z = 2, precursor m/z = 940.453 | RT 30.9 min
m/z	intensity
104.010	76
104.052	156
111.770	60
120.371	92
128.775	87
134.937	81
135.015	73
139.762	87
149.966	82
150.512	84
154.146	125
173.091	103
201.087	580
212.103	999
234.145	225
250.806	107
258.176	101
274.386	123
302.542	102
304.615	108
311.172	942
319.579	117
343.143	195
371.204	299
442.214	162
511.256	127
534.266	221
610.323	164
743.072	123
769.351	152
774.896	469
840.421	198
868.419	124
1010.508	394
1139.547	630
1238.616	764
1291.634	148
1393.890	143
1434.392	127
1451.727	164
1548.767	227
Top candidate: AEMPNVVEAYNKYHSK [0.99]
Elemental formula: C83H126N22O26S | Intensity explained: 74% | Cleavages seen: 9 of 15 | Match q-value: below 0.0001 | Observed mass: 1878.891 Da
Fragment annotation: y2 = 234.145 | y3 = 371.204 | y4 = 534.266 | y8 = 1010.508 | y9 = 1139.547 | y10 = 1238.616 | y12 = 1451.727 | y13 = 1548.767 | y13++ = 774.896 | y14++ = 840.421 | b2 = 201.087 | a2 = 173.091 | internal PN = 212.103 | internal PNV = 311.172 | internal MPN = 343.143 | internal MPNV = 442.214 | internal PNVVEA = 610.323 | immonium M = 104.052

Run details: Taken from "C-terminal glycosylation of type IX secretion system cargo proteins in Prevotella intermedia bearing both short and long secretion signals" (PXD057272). Sampled organism(s): Prevotella intermedia ATCC 25611 = DSM 20706. Sample conditions: strain: ATCC 25611; medium: brain-heart infusion and tryptic soy broth with hemin, vitamin K and cysteine; time: 24 h growth. Cleavage enzyme: trypsin. Instrument for these spectra: Orbitrap Fusion Lumos.